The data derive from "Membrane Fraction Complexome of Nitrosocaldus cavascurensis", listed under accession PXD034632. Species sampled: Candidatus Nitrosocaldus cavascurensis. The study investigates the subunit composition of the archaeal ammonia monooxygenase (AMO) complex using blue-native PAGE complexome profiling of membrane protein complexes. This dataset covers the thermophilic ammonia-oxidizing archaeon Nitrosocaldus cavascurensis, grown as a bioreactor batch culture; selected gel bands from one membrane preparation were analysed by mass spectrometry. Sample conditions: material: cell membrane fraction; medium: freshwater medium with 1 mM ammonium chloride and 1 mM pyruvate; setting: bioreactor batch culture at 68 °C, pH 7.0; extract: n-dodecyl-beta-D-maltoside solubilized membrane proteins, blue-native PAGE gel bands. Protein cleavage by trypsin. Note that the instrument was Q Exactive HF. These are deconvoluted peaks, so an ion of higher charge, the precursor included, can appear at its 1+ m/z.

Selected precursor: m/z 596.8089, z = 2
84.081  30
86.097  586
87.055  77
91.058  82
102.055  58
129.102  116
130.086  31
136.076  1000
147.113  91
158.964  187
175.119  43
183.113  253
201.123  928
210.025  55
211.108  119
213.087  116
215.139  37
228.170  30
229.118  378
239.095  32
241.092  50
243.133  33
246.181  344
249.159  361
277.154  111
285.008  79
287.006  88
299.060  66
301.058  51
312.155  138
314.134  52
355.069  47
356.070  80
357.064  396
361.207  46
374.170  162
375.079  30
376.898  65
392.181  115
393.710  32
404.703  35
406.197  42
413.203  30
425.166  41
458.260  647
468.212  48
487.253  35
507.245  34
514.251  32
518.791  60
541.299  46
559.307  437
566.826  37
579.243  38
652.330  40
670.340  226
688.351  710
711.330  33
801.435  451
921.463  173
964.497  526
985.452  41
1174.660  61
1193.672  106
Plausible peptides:
1) EVYIETPDVK 0.99
Formula: C54H85N11O19
Monoisotopic mass: 1191.6023 Da
Error: +0.8 ppm
Taxon: Candidatus Nitrosocaldus
Fragment ions:
- 84.081: Imm-K-NH3
- 86.097: Imm-L/I
- 102.055: a1
- 129.102: y1-H2O
- 130.086: y1-NH3
- 136.076: Imm-Y
- 147.113: y1
- 201.123: a2
- 211.108: b2-H2O
- 213.087: int. PD
- 215.139: int. IE-CO
- 228.170: y2-H2O
- 229.118: b2
- 243.133: int. IE
- 246.181: y2
- 249.159: int. YI-CO
- 277.154: int. YI
- 312.155: int. PDV
- 314.134: int. TPD
- 361.207: y3
- 374.170: b3-H2O
- 392.181: b3
- 406.197: int. YIE
- 413.203: int. TPDV
- 458.260: y4
- 487.253: b4-H2O
- 507.245: int. YIET
- 541.299: y5-H2O
- 559.307: y5
- 670.340: y6-H2O
- 688.351: y6
- 801.435: y7
- 964.497: y8